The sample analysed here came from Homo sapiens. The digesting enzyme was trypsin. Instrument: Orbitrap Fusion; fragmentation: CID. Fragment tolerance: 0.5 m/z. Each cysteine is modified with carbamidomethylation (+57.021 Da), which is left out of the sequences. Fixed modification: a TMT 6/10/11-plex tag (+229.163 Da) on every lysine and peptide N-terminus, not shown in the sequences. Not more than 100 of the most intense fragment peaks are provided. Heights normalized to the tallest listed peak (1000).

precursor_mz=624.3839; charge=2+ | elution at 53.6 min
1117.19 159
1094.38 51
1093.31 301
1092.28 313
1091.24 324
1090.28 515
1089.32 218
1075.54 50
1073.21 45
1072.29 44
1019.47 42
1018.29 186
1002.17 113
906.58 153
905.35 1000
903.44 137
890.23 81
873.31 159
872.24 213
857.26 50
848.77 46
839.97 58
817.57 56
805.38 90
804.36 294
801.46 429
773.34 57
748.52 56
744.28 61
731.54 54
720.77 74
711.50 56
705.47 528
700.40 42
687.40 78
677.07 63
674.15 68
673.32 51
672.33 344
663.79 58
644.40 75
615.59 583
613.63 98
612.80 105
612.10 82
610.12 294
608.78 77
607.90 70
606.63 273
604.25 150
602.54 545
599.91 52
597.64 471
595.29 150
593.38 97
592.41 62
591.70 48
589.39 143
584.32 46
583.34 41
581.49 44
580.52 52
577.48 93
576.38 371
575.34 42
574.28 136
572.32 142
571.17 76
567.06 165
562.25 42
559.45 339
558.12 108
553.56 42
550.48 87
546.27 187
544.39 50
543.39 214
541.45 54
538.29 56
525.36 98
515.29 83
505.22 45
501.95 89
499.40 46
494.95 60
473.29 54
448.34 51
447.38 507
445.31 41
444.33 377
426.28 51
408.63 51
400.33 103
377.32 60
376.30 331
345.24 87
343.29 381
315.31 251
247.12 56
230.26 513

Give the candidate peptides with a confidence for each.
{"ITVEEAK": "99%"}

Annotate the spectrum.
y1 (376.30), y2 (447.38), y3 (576.38), y4 (705.47), y5 (804.36), y6 (905.35), b1 (343.29), b2 (444.33), b3 (543.39), b4 (672.33), b5 (801.46), y4-H2O (687.40), b2-H2O (426.28), b3-H2O (525.36), a1 (315.31), a3 (515.29), a4 (644.40), prec-H2O 2+ (615.59), y1 M+1 (377.32), b2 M+1 (445.31), y2 M+1 (448.34), b3 M+1 (544.39), y3 M+1 (577.48), b4 M+1 (673.32), y5 M+1 (805.38)

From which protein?
Nuclear receptor coactivator 7 (NCOA7, Q8NI08), residues 750 to 756 (other genes whose proteins hold it: 2).

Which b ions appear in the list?
b1, b2, b3, b4 and b5.